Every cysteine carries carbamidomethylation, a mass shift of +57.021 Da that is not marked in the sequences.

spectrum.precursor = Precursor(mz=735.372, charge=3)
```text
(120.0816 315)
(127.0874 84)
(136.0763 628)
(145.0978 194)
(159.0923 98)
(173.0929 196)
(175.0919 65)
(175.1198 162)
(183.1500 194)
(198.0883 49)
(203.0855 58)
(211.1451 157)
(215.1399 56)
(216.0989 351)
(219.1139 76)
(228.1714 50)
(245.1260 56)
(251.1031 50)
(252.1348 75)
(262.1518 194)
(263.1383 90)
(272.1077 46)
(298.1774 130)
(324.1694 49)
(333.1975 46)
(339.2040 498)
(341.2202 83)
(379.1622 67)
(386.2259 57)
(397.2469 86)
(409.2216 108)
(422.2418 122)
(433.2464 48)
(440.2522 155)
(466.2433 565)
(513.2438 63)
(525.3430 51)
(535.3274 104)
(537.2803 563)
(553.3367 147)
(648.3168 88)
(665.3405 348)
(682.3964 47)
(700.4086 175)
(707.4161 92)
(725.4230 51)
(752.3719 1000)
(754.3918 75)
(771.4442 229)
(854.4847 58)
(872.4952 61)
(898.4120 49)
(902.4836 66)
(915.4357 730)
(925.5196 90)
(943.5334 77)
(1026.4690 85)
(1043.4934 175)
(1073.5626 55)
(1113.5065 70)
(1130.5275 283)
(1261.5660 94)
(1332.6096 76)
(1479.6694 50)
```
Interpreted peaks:
175.12  y1 +R
262.15  y2 +S
409.22  y3 +F
466.24  y4 +G
537.28  y5 +A
665.34  y6 +Q
752.37  y7 +S
915.44  y8 +Y
1043.49  y9 +Q
1130.53  y10 +S
1261.57  y11 +M
1332.61  y12 +A
1479.67  y13 +F
173.09  b2 +AT
725.42  b7
872.50  b8 +F
943.53  b9 +A
245.13  y2-NH3
648.32  y6-NH3
324.17  y6-H2O^2
898.41  y8-NH3
1026.47  y9-NH3
513.24  y9-H2O^2
1113.51  y10-NH3
252.13  b3-H2O
707.42  b7-H2O
854.48  b8-H2O
925.52  b9-H2O
145.10  a2
175.09  internal AM-CO
183.15  internal PL-CO
198.09  internal SQ-H2O
203.09  internal AM
211.15  internal PL
215.14  internal TL
216.10  internal SQ
219.11  internal FA
251.10  internal YS
339.20  internal PLQ
379.16  internal SQY
433.25  internal TLFA
440.25  internal TPLQ
553.34  internal PLQTL
700.41  internal PLQTLF
120.08  imm. F
136.08  imm. Y
Possible identities:
- ATPLQTLFAMSQYSQAGFSR | 0.99
Mods: none
Elemental formula: C98H150N26O30S
Monoisotopic mass: 2203.0732 Da
Bond coverage: 14 of 19
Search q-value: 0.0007
Protein: Stimulator of interferon genes protein (STING1, Q86WV6)
Organism: Homo sapiens
Measured neutral mass: 2203.094 Da
Specificity: one end was not made by the enzyme

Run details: The sample comes from Homo sapiens. The proteins underwent trypsin digestion. Acquisition details: instrument Q Exactive, fragmentation HCD.